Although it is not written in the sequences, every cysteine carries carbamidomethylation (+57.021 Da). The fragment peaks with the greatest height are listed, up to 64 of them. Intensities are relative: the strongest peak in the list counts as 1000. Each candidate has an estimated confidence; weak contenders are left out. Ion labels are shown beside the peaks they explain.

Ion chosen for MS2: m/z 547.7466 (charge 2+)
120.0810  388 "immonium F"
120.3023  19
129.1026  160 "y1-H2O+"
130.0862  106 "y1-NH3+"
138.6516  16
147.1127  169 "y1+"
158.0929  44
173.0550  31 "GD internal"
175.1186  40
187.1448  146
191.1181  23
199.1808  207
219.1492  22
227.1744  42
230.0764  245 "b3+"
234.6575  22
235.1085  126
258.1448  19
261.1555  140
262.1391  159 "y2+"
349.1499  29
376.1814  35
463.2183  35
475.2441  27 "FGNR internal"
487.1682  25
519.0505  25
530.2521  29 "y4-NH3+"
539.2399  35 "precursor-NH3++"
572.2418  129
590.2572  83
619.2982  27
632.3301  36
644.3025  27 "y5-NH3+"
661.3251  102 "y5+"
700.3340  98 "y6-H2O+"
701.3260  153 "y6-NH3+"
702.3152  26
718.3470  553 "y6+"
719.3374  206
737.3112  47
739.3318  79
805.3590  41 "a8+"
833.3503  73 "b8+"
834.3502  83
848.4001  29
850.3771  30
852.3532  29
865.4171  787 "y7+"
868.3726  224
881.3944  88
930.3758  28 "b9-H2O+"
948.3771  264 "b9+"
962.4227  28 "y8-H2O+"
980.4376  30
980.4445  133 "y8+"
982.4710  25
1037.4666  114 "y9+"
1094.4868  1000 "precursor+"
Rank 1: GGDFGNREDK (high)
Modified residues: none | Theoretical neutral mass: 1093.4789 Da | Precursor mass error: -0.2 ppm | Matched intensity: 68% | Bond coverage: 7 of 9 | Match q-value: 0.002 | Precursor neutral mass: 1093.479 Da | Termini: one end was not made by the enzyme

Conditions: Species listed for the study: Spodoptera frugiperda and Trichoplusia ni. Cleaved with trypsin. Charge deconvolution was applied to those fragments whose charge was readable.